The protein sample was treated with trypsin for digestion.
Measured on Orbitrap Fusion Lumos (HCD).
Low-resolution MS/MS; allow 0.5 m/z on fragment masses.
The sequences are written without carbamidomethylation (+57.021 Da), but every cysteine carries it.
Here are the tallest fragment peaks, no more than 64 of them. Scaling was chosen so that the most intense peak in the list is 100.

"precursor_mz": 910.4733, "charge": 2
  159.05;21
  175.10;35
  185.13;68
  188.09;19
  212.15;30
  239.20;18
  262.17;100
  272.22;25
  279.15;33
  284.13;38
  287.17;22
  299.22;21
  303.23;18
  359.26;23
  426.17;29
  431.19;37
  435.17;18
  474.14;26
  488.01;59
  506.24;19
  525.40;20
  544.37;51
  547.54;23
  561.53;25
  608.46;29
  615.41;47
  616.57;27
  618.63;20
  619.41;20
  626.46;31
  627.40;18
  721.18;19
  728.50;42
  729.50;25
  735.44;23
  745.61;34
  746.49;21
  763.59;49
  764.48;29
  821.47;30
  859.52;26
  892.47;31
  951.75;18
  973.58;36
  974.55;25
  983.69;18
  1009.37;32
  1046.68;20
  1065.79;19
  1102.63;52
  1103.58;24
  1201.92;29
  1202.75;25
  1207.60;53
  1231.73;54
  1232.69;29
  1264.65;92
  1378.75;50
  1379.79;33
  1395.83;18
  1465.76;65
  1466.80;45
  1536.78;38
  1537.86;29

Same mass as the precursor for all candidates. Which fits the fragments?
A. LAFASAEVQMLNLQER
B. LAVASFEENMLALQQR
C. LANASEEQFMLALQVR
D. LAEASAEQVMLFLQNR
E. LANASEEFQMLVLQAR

B

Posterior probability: 99%
Marked peaks: y(1) = 175.10 | b(2) = 185.13 | b(3) = 284.13 | y(2) = 303.23 | y(3) = 431.19 | y(4) = 544.37 | y(5) = 615.41 | y(6) = 728.50 | y(6) M+1 = 729.50 | y(7) = 859.52 | y(8) = 973.58 | y(8) M+1 = 974.55 | y(9) = 1102.63 | y(9) M+1 = 1103.58 | y(10) = 1231.73 | y(10) M+1 = 1232.69 | y(11) = 1378.75 | y(11) M+1 = 1379.79 | y(12) = 1465.76 | y(12) M+1 = 1466.80 | y(13) = 1536.78 | y(13) M+1 = 1537.86